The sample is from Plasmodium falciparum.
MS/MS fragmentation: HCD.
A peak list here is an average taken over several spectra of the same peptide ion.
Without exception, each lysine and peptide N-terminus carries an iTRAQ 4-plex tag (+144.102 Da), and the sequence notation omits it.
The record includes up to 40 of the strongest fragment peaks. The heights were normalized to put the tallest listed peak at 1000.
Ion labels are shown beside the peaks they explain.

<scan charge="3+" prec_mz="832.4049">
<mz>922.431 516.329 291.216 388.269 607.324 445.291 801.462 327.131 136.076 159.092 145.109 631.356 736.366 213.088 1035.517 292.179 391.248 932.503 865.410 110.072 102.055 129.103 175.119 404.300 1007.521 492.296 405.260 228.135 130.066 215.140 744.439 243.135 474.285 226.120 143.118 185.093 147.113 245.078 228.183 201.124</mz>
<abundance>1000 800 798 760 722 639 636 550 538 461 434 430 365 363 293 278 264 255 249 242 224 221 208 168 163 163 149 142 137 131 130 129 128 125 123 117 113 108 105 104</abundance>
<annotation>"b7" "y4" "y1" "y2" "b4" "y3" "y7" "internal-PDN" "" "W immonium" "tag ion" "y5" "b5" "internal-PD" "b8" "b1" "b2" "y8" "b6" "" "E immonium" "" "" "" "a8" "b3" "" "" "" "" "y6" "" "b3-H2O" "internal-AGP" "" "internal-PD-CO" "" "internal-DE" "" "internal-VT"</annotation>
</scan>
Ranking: {"FVTDEEGIPDNW[Oxidation]MGLDAGPK": "probable", "FVTDEEGIPDNWM[Oxidation]GLDAGPK": "outside chance"}
The fragments leave the site open.
Mods: oxidation on W12
Elemental formula: C105[13C]6H167N25[15N]2O36S
Monoisotopic mass: 2494.1930 Da
Protein: Phosphoglycerate kinase (PGK, P27362)
Residues: 299-318
Taxon: Plasmodium falciparum